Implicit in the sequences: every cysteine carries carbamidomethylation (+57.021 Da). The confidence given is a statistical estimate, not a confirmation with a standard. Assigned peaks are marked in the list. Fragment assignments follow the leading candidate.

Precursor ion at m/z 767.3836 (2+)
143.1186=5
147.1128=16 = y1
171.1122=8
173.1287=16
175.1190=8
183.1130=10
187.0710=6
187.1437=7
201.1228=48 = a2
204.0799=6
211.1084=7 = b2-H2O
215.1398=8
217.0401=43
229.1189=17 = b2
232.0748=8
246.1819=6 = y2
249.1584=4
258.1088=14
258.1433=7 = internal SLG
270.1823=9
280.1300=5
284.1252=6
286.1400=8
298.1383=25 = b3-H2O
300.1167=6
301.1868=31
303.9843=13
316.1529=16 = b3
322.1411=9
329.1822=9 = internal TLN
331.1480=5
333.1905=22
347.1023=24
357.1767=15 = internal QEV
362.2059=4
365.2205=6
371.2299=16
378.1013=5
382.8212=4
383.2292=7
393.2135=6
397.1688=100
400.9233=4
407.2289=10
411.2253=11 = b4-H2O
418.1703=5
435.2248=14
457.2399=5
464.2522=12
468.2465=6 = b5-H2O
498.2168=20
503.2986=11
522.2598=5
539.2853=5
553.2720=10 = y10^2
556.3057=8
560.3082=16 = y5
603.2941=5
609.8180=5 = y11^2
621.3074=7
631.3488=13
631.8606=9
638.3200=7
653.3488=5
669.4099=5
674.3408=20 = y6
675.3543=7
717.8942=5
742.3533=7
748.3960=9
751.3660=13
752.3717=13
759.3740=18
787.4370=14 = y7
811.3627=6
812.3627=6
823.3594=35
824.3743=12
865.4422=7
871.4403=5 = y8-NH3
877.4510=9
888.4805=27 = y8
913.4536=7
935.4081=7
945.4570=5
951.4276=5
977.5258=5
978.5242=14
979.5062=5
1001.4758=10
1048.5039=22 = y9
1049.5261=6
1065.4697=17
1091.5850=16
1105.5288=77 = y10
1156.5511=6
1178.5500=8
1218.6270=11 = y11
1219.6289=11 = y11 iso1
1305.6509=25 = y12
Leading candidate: EVSLGCTLNGQEVK (confidence 99%)
Modifications: only the fixed ones
Calculated mass: 1532.7505 Da
Error: +1.4 ppm
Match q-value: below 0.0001
Protein match: Beta-2-syntrophin (SNTB2, F6QN89)
Protein's organism: Bos taurus
Order taken from the database: E1-V2, G10-E12

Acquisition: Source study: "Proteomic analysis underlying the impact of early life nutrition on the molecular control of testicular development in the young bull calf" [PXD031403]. The sample was obtained from Bos taurus. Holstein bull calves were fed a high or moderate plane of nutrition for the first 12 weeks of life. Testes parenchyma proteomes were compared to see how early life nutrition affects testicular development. The peptides come from proteins digested with trypsin. Spectra were recorded on Q Exactive using HCD fragmentation.